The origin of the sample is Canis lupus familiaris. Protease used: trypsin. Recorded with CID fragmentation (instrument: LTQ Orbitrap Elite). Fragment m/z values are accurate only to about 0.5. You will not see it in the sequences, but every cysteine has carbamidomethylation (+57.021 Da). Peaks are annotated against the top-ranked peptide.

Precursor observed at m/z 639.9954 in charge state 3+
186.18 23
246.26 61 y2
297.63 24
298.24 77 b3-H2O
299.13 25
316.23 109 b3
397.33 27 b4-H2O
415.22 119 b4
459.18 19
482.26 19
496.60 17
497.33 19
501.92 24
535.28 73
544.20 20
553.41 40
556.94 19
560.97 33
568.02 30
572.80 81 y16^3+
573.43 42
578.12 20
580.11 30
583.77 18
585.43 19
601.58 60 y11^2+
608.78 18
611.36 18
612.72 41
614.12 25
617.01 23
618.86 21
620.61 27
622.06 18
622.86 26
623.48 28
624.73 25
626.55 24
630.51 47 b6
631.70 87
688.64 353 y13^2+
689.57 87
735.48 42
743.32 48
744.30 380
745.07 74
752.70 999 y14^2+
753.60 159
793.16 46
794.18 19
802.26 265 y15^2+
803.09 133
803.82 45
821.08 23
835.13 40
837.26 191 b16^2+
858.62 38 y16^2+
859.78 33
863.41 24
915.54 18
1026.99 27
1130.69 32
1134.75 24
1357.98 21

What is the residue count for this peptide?
18 residues in total.

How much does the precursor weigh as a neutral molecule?
1916.964 Da, i.e. (m/z − 1.00728) × 3.

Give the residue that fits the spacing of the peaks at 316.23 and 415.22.
The difference is 98.99, which corresponds to valine (V), residue mass 99.07.

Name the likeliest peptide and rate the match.
DSLVQSSPHVALSHVDAR, near certain

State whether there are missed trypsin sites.
No.

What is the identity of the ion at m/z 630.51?
The signal at m/z 630.51 corresponds to b6, namely the first 6 residues (DSLVQS), charge 1+.

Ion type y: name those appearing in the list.
y2, y11, y13, y14, y15 and y16.

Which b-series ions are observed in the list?
b3, b4, b6 and b16.